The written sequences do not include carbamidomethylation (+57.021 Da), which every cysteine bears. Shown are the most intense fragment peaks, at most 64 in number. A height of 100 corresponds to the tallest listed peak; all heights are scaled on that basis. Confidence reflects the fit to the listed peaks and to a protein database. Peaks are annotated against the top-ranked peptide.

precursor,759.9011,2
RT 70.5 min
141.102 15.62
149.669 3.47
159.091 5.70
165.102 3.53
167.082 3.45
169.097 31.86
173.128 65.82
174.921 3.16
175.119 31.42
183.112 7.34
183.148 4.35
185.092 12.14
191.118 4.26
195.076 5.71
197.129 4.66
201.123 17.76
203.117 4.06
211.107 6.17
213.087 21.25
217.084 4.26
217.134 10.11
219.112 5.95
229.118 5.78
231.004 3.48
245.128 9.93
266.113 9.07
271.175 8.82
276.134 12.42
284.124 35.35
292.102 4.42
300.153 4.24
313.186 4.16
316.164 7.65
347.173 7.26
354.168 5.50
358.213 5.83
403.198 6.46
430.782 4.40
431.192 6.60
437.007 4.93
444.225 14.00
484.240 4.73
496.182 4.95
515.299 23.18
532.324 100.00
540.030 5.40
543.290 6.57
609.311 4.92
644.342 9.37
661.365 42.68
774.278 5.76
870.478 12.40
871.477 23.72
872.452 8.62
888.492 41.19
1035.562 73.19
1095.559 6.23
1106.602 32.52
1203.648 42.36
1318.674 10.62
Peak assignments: 175.119 [y1], 532.324 [y4], 661.365 [y5], 888.492 [y7], 1035.562 [y8], 1106.602 [y9], 1203.648 [y10], 1318.674 [y11], 201.123 [b2], 484.240 [b5], 271.175 [y2-17], 515.299 [y4-17], 644.342 [y5-17], 870.478 [y7-18], 183.112 [b2-18], 173.128 [a2], 141.102 [PA-28 internal], 169.097 [PA internal], 185.092 [DP-28 internal], 191.118 [AF-28 internal], 213.087 [DP internal], 217.134 [PF-28 internal], 219.112 [AF internal], 229.118 [ID internal], 245.128 [PF internal], 276.134 [FQ internal], 284.124 [DPA internal], 316.164 [PAF internal], 347.173 [AFQ internal], 358.213 [PFL internal], 431.192 [DPAF internal], 444.225 [PAFQ internal], 543.290 [PAFQV internal]
Best match: SIDPAFQVEPFLR
Estimated probability: 99%
Mods: none
Molecular formula: C71H107N17O20
Calculated monoisotopic mass: 1517.7878 Da
Precursor error: -0.1 ppm
Share of listed intensity explained: 83%
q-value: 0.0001
Protein match: Mitochondrial import inner membrane translocase subunit TIM44 (MMYC01_201805, A0A175WGP5)
Taxon: Madurella mycetomatis
Measured neutral mass: 1517.788 Da

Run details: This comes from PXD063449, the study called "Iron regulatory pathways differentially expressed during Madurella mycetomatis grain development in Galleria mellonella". Taxonomy: Madurella mycetomatis. Digestion was done with trypsin. Recorded with HCD fragmentation (instrument: Q Exactive).